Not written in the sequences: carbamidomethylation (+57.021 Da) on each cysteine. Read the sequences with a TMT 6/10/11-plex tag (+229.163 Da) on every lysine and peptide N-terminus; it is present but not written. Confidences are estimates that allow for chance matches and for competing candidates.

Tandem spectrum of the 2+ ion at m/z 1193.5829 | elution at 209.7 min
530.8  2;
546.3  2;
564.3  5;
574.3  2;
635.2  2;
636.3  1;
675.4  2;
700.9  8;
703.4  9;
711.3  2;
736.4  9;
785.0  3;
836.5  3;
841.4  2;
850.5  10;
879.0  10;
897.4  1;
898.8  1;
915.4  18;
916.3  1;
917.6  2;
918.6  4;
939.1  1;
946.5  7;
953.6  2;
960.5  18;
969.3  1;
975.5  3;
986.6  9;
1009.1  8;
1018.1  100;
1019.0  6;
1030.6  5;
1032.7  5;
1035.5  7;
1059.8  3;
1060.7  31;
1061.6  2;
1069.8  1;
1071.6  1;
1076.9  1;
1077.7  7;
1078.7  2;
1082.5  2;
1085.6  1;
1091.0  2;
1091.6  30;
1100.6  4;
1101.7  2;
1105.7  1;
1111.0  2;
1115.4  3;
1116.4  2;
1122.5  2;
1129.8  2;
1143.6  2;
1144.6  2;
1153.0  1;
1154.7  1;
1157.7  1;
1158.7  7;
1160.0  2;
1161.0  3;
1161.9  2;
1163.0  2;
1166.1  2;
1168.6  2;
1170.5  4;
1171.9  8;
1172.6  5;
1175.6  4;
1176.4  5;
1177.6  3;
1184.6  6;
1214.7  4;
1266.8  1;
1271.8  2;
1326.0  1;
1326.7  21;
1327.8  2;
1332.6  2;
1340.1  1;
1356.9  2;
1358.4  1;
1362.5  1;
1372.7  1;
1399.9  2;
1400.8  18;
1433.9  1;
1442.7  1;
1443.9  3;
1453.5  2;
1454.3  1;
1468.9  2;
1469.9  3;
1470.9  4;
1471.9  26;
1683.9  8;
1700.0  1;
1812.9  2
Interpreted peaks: y7 at 915.4 | y8 +A at 986.6 | y9 +E at 1115.4 | y10 +G at 1172.6 | y12 +PG at 1326.7 | y13 +K at 1683.9 | b4 at 703.4 | b5 +K at 1060.7 | b7 +PG at 1214.7 | b8 +G at 1271.8 | b9 +E at 1400.8 | b9^2 at 700.9 | b10 +A at 1471.9 | b10^2 at 736.4 | b11^2 +P at 785.0 | b12^2 +M at 850.5 | b13^2 +G at 879.0 | b14^2 +Y at 960.5 | b15^2 +D at 1018.1 | b16^2 +F at 1091.6 | a5 at 1032.7 | a6 at 1129.8 | a10 at 1443.9 | prec-H2O^2 at 1184.6 | y7 iso1 at 916.3 | b5 iso1 at 1061.6 | y9 iso1 at 1116.4 | y12 iso1 at 1327.8
Top candidate: GTWEKPGGEAPMGYDFW
Confidence in the match: 0.99
PTMs: only the fixed ones; Precursor mass error: +0.3 ppm; Intensity explained: 66%; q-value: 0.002; Source protein: Methanethiol oxidase (Selenbp1, Q8VIF7); Position in protein: 175-191; Peptide ends: one end was not made by the enzyme; Order taken from the database: G1-E4, P6-G7

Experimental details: The biological material was derived from Rattus norvegicus. Recorded for this sample: strain: Han Wistar (RjHan:WI); time: 12 weeks on diet; diet: CDAA and CSAA animals mixed in one TMT plex. Protein digestion was performed with trypsin. Acquisition: CID on Orbitrap Fusion Lumos. The fragment scans are low resolution (about ±0.5 m/z).